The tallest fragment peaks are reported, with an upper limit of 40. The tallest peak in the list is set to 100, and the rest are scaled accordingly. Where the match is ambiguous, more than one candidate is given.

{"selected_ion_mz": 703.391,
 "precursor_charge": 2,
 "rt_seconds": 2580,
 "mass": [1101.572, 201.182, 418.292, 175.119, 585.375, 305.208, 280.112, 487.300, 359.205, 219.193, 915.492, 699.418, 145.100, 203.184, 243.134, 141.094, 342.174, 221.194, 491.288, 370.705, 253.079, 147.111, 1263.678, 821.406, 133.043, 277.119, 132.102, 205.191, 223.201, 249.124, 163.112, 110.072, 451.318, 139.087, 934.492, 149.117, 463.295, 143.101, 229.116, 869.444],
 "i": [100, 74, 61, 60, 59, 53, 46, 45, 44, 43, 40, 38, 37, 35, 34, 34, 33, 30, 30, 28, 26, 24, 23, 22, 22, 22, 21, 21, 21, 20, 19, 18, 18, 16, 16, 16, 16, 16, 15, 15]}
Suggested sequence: (+304.21)-WTN(+0.98)NLLPSR
Reliability: 55%
Not ruled out: (+304.21)-WTNN(+0.98)LLPSR (40%)
Localization is not certain.
Assigned peaks (best match):
175.119	y1
342.174	y3-NH3
359.205	y3
463.295	a1
491.288	b1
585.375	y5
699.418	y6
821.406	b4
915.492	y8
934.492	b5

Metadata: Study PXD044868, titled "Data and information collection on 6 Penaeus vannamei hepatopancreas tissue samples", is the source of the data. Sample: Penaeus vannamei. Proteins were cut into peptides with trypsin. The instrument was Q Exactive HF.